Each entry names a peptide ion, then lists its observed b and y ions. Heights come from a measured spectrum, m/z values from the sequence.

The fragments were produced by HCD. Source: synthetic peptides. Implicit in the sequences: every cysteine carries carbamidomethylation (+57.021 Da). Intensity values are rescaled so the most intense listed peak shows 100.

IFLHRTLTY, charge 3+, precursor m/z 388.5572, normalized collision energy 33
182.081: 100 <y1>
790.421: 65 <y6>
261.160: 44 <b2>
384.729: 39 <b6++>
395.714: 35 <y6++>
653.362: 27 <y5>
768.452: 26 <b6>
283.129: 25 <y2>
396.213: 18 <y3>
334.206: 12 <b5++>
903.505: 8 <y7>
452.256: 7 <y7++>
667.404: 5 <b5>
881.536: 4 <b7>
525.790: 4 <y8++>
441.271: 4 <b7++>

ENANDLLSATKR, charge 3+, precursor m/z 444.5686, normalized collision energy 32
562.331: 100 <y5>
175.119: 44 <y1>
675.415: 43 <y6>
475.299: 25 <y4>
404.262: 16 <y3>
281.669: 13 <y5++>
788.499: 11 <y7>
338.211: 10 <y6++>
509.288: 9 <y9++>
452.267: 9 <y8++>
303.214: 8 <y2>
903.526: 6 <y8>
394.753: 6 <y7++>
544.807: 5 <y10++>
244.093: 4 <b2>
238.153: 3 <y4++>

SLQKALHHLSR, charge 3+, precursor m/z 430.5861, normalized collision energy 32
512.294: 100 <y4>
256.651: 81 <y4++>
375.235: 67 <y3>
481.288: 62 <y8++>
649.353: 49 <y5>
325.180: 42 <y5++>
833.474: 35 <y7>
417.241: 35 <y7++>
262.151: 26 <y2>
201.123: 24 <b2>
762.437: 21 <y6>
545.317: 20 <y9++>
175.119: 20 <y1>
381.722: 13 <y6++>
778.457: 13 <b7>
528.314: 12 <b5>
641.398: 5 <b6>
329.182: 4 <b3>
601.859: 3 <y10++>
961.569: 2 <y8>
458.262: 2 <b8++>
457.277: 2 <b4>
514.804: 1 <b9++>
389.732: 1 <b7++>
915.516: 1 <b8>
321.203: 1 <b6++>

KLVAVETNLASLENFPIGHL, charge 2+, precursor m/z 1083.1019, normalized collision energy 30
536.319: 100 <y5>
511.360: 42 <b5>
326.182: 41 <y3>
1197.626: 29 <y11>
1126.589: 27 <y10>
269.161: 27 <y2>
412.292: 27 <b4>
683.388: 23 <y6>
341.255: 23 <b3>
1039.615: 22 <b10>
640.403: 20 <b6>
968.578: 18 <b9>
797.430: 15 <y7>
926.473: 14 <y8>
855.493: 13 <b8>
1310.710: 10 <y12>
741.451: 9 <b7>
1017.555: 8 <b19++>
242.186: 7 <b2>
1424.753: 6 <y13>
439.266: 5 <y4>
1525.801: 5 <y14>
815.446: 5 <b15++>
1368.773: 3 <b13>
1239.731: 3 <b12>
1654.844: 3 <y15>
1629.885: 2 <b15>
1482.816: 2 <b14>

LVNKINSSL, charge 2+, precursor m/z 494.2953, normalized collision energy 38
132.102: 100 <y1>
213.160: 91 <b2>
775.431: 72 <y7>
219.134: 67 <y2>
455.298: 50 <b4>
568.382: 34 <b5>
327.203: 28 <b3>
661.388: 28 <y6>
874.499: 17 <y8>
306.166: 12 <y3>
682.425: 12 <b6>
533.293: 11 <y5>
420.209: 10 <y4>
769.457: 9 <b7>
856.489: 6 <b8>

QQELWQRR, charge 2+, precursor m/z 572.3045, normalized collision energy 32
175.119: 100 <y1>
379.725: 17 <y5++>
257.124: 14 <b2>
485.249: 11 <b7++>
386.167: 10 <b3>
499.251: 5 <b4>
645.358: 5 <y4>
887.485: 4 <y6>
459.279: 4 <y3>
758.442: 4 <y5>
331.220: 3 <y2>

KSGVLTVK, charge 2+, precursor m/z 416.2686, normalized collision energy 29
703.435: 100 <y7>
147.113: 56 <y1>
616.403: 27 <y6>
685.424: 18 <b7>
246.181: 17 <y2>
586.356: 15 <b6>
347.229: 13 <y3>
460.313: 10 <y4>
485.308: 7 <b5>
216.134: 5 <b2>
372.224: 2 <b4>

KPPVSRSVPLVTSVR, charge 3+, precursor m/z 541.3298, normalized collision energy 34
698.917: 100 <y13++>
747.444: 50 <y14++>
175.119: 10 <y1>
462.267: 7 <y4>
650.391: 7 <y12++>
771.472: 6 <y7>
226.155: 6 <b2>
561.336: 5 <y5>
386.240: 3 <y7++>
674.420: 2 <y6>
600.857: 2 <y11++>
957.573: 1 <y9>
870.541: 1 <y8>

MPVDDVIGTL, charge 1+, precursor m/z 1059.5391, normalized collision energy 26
657.291: 100 <b6>
770.375: 70 <b7>
558.223: 29 <b5>
928.444: 21 <b9>
827.397: 17 <b8>
443.196: 14 <b4>
328.169: 7 <b3>
403.255: 3 <y4>
229.101: 2 <b2>
502.324: 1 <y5>
290.171: 1 <y3>

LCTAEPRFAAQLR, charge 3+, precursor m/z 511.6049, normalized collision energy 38
479.783: 100 <y8++>
630.346: 68 <y11++>
710.362: 57 <y12++>
175.119: 20 <y1>
579.823: 19 <y10++>
705.404: 14 <y6>
558.336: 7 <y5>
274.122: 6 <b2>
487.299: 4 <y4>
544.304: 4 <y9++>
416.262: 3 <y3>
288.203: 1 <y2>
958.558: 1 <y8>
1245.604: 1 <b11>
375.170: 1 <b3>
431.256: 1 <y7++>